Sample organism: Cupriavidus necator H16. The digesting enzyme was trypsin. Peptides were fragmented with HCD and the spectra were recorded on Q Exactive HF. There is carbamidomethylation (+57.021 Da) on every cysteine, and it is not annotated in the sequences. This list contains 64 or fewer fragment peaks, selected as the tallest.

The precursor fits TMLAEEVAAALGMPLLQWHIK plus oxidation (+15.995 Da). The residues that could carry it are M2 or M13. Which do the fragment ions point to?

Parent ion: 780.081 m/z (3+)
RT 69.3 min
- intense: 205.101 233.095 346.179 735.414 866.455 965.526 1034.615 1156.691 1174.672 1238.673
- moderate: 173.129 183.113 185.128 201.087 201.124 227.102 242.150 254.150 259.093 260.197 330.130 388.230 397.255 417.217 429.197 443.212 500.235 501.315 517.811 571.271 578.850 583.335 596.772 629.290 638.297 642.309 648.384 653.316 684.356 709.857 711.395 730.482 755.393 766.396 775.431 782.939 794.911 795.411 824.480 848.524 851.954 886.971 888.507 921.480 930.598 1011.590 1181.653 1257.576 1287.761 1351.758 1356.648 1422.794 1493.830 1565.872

ion(s): b2 at 233.095, b3 at 346.179 and y10 at 1238.673 | fits: M13 | does not fit: M2. The peptide is TMLAEEVAAALGM[Oxidation]PLLQWHIK, with the modification on M13.

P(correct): 99%
Fragment matches:
m/z 185.128: internal LA
m/z 201.087: internal AE
m/z 205.101: a2
m/z 233.095: b2
m/z 242.150: internal LQ
m/z 259.093: internal EE
m/z 260.197: y2
m/z 330.130: internal AEE
m/z 346.179: b3
m/z 397.255: y3
m/z 417.217: b4
m/z 429.197: internal AEEV
m/z 443.212: internal LAEE
m/z 517.811: y8++
m/z 583.335: y4
m/z 711.395: y5
m/z 782.939: y14++
m/z 824.480: y6
m/z 1034.615: y8
m/z 1174.672: y10-CH4SO
m/z 1181.653: y9
m/z 1238.673: y10
m/z 1287.761: y11-CH4SO
m/z 1351.758: y11
m/z 1422.794: y12
m/z 1493.830: y13